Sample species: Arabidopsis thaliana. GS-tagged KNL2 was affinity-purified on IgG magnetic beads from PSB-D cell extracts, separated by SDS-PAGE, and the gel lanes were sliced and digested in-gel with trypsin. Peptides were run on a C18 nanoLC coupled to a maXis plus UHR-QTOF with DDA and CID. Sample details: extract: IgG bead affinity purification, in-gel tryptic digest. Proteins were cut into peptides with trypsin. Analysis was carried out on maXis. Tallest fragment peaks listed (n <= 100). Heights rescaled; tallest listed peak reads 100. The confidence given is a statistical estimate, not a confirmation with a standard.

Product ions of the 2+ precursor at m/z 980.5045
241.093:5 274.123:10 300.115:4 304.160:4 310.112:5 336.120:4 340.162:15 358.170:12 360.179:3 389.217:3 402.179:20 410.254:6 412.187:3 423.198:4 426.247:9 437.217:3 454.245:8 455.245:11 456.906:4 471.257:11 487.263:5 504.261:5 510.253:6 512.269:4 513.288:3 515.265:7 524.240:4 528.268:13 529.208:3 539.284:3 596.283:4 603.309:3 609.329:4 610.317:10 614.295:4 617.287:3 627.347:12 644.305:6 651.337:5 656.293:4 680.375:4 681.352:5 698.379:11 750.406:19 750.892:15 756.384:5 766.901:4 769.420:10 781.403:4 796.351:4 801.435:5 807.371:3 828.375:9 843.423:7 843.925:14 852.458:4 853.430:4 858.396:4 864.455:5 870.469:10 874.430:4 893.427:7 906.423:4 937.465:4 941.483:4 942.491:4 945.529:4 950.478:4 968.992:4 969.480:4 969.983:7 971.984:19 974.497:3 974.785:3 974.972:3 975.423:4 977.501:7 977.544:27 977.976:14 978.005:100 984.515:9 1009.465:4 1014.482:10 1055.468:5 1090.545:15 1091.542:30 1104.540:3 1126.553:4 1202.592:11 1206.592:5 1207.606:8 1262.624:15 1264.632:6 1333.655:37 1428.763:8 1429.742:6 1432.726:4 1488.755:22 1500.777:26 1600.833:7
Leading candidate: NGSVIGVAATPQDVDFLEK
Assignment confidence: confident
PTMs: none
Elemental formula: C86H138N22O30
Matched intensity: 29%
Backbone bonds with an ion: 9 of 18
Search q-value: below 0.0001
Order not fixed by the main ion series: N1-V4, P11-D13, D15-K19
Labelled peaks: 1333.655 (y12), 971.984 (prec-NH3(2+)), 750.406 (y6), 1262.624 (y11), 1090.545 (y9), 340.162 (b4-H2O), 528.268 (b6), 627.347 (b7), 358.170 (b4), 698.379 (b8), 471.257 (b5), 610.317 (b7-NH3), 870.469 (b10), 769.420 (b9), 651.337 (y5), 681.352 (b8-NH3), 241.093 (b3-H2O), 950.478 (b11-NH3), 609.329 (b7-H2O), 1432.726 (y13), 853.430 (b10-NH3), 680.375 (b8-H2O), 852.458 (b10-H2O)